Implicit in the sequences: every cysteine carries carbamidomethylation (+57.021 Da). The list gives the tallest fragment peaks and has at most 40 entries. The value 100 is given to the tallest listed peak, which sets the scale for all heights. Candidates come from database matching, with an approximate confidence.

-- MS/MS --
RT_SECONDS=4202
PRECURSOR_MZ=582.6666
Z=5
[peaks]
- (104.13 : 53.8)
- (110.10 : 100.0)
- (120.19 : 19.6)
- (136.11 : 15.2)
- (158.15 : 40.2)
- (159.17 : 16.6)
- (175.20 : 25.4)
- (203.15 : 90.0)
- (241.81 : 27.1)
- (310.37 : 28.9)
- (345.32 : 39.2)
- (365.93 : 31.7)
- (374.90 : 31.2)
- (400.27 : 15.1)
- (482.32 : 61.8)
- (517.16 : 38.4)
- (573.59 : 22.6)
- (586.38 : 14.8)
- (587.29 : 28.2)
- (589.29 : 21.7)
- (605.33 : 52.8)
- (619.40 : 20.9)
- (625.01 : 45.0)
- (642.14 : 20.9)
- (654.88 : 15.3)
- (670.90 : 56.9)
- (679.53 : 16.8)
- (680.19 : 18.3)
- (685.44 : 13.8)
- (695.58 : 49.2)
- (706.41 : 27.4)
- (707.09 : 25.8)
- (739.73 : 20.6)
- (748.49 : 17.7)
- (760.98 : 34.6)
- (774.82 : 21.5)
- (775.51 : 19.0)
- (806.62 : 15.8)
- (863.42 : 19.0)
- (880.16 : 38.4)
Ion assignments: 104.13 immonium M, 110.10 immonium H, 120.19 immonium F, 136.11 immonium Y, 175.20 y_1, 241.81 y_4^2, 310.37 y_5^2, 345.32 y_3, 374.90 y_6^2, 482.32 y_4, 517.16 y_13^3, 587.29 y_15^3, 619.40 y_5, 625.01 b_10^2 or y_11^2, 685.44 b_6-18, 706.41 y_12^2, 748.49 y_6, 774.82 y_13^2, 863.42 y_7, 880.16 y_15^2
Interpretation: M[Oxidation]VDFHGWMMPLHYGSQLDEHHAVR - 30%; or MVDFHGWMM[Oxidation]PLHYGSQLDEHHAVR - 30%; or MVDFHGWM[Oxidation]MPLHYGSQLDEHHAVR - 25%
Too few site-determining ions to place the modification firmly.

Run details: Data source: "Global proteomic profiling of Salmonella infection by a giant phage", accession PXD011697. Origin (species): Salmonella phage SPN3US. Sample conditions: material: cells; medium: M9CA medium with glucose. The sample was digested using trypsin. Instrument used: Orbitrap Fusion Lumos. Fragment tolerance: 0.5 m/z.